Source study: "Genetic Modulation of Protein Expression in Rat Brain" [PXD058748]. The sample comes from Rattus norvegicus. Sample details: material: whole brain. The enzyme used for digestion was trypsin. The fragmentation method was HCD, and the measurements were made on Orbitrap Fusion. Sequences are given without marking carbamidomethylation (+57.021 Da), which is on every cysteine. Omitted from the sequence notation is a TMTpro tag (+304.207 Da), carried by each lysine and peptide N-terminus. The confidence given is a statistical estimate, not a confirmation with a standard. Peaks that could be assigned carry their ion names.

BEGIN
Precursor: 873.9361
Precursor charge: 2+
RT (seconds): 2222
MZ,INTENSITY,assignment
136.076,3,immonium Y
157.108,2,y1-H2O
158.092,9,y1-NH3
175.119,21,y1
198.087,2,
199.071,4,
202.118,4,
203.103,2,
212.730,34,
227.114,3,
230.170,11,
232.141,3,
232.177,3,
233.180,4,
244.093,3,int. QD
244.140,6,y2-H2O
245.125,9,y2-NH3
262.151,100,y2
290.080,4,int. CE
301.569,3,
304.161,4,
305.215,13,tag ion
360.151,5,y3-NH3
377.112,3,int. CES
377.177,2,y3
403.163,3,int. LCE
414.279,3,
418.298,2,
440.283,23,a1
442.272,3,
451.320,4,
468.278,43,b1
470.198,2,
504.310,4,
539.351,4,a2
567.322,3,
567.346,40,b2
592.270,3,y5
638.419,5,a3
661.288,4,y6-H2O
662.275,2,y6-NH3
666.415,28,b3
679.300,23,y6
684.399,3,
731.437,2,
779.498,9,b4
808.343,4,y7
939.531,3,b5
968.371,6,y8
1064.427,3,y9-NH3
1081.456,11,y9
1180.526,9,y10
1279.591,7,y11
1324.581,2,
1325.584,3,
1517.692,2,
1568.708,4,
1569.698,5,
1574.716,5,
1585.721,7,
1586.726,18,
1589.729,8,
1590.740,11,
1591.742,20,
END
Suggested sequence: YVVLCESSQDSR
Match confidence: very strong
Also possible: none
Modified residues: only the fixed ones
Formula: C67[13C]7H120N18[15N]2O26S
Monoisotopic mass: 1745.8579 Da
Error: -0.1 ppm
Bond coverage: 10 of 11
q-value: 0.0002
From protein: TBC1 domain family, member 15 (Tbc1d15, F7EZ89)
Location: 180-191
Taxon: Rattus norvegicus
Order taken from the database: S8-Q9